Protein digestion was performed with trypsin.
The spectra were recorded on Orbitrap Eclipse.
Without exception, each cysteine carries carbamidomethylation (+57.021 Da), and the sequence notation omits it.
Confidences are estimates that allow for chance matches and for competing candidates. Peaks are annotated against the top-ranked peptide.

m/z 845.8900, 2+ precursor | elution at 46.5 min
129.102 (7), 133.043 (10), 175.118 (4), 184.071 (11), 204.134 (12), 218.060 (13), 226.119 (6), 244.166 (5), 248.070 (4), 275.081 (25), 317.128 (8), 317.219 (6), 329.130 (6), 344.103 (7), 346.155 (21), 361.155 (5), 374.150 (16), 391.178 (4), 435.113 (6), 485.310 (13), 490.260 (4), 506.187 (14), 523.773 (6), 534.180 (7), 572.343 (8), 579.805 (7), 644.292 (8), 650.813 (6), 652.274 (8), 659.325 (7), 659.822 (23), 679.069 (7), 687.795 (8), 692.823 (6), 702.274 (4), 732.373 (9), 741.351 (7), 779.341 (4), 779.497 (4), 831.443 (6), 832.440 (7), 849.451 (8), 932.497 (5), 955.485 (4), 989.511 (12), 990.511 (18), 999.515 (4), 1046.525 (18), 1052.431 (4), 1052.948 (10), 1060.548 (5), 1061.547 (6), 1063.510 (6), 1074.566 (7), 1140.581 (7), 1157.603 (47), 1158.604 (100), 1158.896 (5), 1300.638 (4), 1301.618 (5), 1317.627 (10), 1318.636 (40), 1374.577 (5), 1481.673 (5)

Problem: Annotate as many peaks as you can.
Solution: 204.134 = y2 +GK, 317.219 = y3 +L, 485.310 = y5 +PA, 572.343 = y6 +S, 732.373 = y7 +C, 831.443 = y8 +V, 932.497 = y9 +T, 989.511 = y10 +G, 1060.548 = y11 +A, 1157.603 = y12 +P, 1317.627 = y13 +C, 659.325 = y13(2+), 218.060 = b2 +GC, 275.081 = b3 +G, 374.150 = b4 +V, 534.180 = b5 +C, 702.274 = b7 +PA, 1374.577 = b14, 129.102 = y1-H2O, 1140.581 = y12-NH3, 650.813 = y13-NH3(2+), 346.155 = a4, 506.187 = a5, 226.119 = PAG internal, 317.128 = CGV internal, 329.130 = CPA internal, 361.155 = TVC internal, 133.043 = imm. C(cam), 1061.547 = y11+i

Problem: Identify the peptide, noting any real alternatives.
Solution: {"GCGVCPAGTVCSPALGK": "99%"}

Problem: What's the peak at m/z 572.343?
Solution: It is y6 at m/z 572.343: the last 6 residues (SPALGK), charge 1+.

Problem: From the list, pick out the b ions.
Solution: b2, b3, b4, b5, b7 and b14.

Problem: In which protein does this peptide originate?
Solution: Bacterial alpha-2-macroglobulin MG10 domain-containing protein (TGME49_215910, A0A125YHY7), residues 3010 to 3026.